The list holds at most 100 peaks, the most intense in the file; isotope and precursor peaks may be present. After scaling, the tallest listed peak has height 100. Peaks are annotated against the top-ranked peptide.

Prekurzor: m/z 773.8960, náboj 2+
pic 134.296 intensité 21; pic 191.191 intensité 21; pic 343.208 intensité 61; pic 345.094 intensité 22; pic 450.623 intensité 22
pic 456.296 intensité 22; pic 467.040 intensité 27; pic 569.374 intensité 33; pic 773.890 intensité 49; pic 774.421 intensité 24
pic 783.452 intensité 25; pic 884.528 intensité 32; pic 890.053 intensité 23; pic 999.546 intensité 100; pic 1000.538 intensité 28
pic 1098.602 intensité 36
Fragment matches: y(3) at 343.208 | y(4) at 456.296 | y(5) at 569.374 | y(8) at 884.528 | y(9) at 999.546 | y(10) at 1098.602 | precursor++ at 773.890
Best match: YGNNVDTDVIIPAR
Confidence: 0.90
Elemental formula: C67H107N19O23
Calculated mass: 1545.7787 Da
Mass error: -0.8 ppm
Explained intensity: 61%
Bonds covered: 6 of 13
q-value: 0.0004
Protein match: 3-isopropylmalate dehydratase small subunit (leuD, A0A4P9C6G9)
Protein positions: 10-23
Protein's organism: Eubacterium maltosivorans
Precursor neutral mass: 1545.777 Da
Stretches of unproven order: Y1-N4, T7-V9, P12-R14

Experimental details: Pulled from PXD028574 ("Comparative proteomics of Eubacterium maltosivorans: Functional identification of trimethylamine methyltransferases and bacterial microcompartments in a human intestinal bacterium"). Source species: Eubacterium maltosivorans. Sample conditions: material: cells; medium: basal medium with 2.5 g/L peptone and 2.5 g/L yeast extract; time: late exponential phase. Proteins were digested with trypsin. Acquisition details: instrument Orbitrap Exploris 480, fragmentation HCD.